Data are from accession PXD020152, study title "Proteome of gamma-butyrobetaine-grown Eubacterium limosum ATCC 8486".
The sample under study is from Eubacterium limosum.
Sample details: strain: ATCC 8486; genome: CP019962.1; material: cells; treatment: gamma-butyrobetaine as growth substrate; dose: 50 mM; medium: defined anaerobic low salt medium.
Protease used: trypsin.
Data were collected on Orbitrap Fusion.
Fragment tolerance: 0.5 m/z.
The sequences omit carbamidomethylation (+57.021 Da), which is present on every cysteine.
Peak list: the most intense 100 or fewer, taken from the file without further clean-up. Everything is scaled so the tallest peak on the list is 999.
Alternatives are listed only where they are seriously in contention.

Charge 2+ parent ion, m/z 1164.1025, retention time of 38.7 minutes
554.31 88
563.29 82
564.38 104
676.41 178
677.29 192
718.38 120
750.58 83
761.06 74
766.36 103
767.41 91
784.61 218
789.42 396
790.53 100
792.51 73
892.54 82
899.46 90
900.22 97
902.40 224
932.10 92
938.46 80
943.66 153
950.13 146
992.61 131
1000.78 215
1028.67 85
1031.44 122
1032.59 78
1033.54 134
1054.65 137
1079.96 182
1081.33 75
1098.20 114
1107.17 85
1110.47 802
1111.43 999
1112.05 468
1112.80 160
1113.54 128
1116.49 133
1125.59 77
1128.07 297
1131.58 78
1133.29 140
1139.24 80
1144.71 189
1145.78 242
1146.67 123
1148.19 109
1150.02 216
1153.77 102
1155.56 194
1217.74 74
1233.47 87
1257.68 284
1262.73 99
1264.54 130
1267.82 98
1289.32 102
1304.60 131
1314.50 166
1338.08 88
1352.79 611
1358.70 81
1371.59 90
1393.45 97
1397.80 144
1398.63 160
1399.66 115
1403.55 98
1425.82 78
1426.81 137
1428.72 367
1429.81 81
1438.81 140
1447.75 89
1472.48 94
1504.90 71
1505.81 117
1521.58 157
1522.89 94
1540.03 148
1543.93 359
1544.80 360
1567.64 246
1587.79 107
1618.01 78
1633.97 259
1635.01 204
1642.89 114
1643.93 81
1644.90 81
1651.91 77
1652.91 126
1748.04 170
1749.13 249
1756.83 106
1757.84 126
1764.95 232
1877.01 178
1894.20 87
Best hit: LTINENVDGNLLEIIIEDN[+0.9840]GK (0.95)
Modifications: deamidation on N19
Elemental formula: C100H167N25O38
Mass error: +0.0 ppm
Share of listed intensity explained: 34%
Bonds covered: 15 of 20
Source protein: histidine kinase (B2M23_11920, A0AAC9QV17)
Stretches of unproven order: L1-I3, D18-K21
Fragment assignments: 554.31 b5-NH3, 563.29 y5, 676.41 y6, 766.36 b7-H2O, 784.61 b7, 789.42 y7, 790.53 y7 13C, 899.46 b8, 902.40 y8, 938.46 b9-H2O, 943.66 y17++, 1000.78 y18++, 1031.44 y9, 1032.59 y9 13C, 1144.71 y10, 1257.68 y11, 1371.59 y12, 1425.82 b13, 1428.72 y13, 1429.81 y13 13C, 1543.93 y14, 1544.80 y14 13C, 1633.97 b15-H2O, 1635.01 b15-H2O 13C, 1642.89 y15, 1643.93 y15 13C, 1651.91 b15, 1748.04 b16-NH3, 1756.83 y16, 1757.84 y16 13C, 1764.95 b16, 1877.01 b17-NH3, 1894.20 b17